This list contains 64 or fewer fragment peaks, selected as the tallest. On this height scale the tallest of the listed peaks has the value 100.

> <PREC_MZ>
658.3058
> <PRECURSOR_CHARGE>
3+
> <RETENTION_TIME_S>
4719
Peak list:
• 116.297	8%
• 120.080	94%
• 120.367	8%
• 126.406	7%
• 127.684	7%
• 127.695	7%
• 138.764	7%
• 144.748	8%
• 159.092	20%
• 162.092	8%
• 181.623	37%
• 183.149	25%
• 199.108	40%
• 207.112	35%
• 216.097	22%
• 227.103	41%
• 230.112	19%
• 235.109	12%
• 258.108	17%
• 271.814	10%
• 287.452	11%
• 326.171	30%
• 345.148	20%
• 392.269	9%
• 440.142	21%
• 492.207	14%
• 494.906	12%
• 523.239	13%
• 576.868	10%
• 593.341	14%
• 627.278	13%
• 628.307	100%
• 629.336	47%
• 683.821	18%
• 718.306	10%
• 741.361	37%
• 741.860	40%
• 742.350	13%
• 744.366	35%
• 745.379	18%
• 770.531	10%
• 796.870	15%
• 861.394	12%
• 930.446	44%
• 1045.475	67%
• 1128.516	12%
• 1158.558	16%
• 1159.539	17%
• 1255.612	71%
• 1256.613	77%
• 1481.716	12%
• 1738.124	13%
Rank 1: FSQEPEPIDWDYYRK [secure, 99%]
Chemical formula: C92H125N21O28; Mass error: -2.4 ppm; Intensity explained: 76%; Cleavages seen: 8 of 14; Observed mass: 1971.896 Da
Matched peaks: {"628.307": "y(9)^2", "120.080": "imm. F", "1256.613": "y(9) isotope", "1255.612": "y(9)", "1045.475": "y(7)", "629.336": "y(4)", "930.446": "y(6)", "227.103": "int EP", "199.108": "int EP-CO", "741.860": "y(11)^2 isotope", "741.361": "y(11)^2", "207.112": "a(2)", "744.366": "y(5)", "326.171": "int PID", "216.097": "int SQ", "159.092": "imm. W", "230.112": "int QE-CO", "683.821": "y(10)-H2O^2", "258.108": "int QE", "1158.558": "y(8)", "796.870": "y(12)-H2O^2", "492.207": "b(4)", "627.278": "int PIDWD", "523.239": "y(7)^2", "861.394": "y(13)-NH3^2", "1481.716": "y(11)", "235.109": "b(2)", "718.306": "b(6)"}

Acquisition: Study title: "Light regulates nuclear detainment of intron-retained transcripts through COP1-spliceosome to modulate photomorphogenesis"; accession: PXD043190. Material from Arabidopsis thaliana was analysed. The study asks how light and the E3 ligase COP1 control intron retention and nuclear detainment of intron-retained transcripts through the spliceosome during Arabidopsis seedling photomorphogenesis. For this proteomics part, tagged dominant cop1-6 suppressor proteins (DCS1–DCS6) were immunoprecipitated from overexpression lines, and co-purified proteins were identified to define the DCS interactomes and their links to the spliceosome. The sample: genotype: DCS1 overexpression (YFP tag); treatment: immunoprecipitation bait DCS1 (YFP tag). Enzyme used for proteolysis: trypsin. Instrument: Orbitrap Fusion, HCD.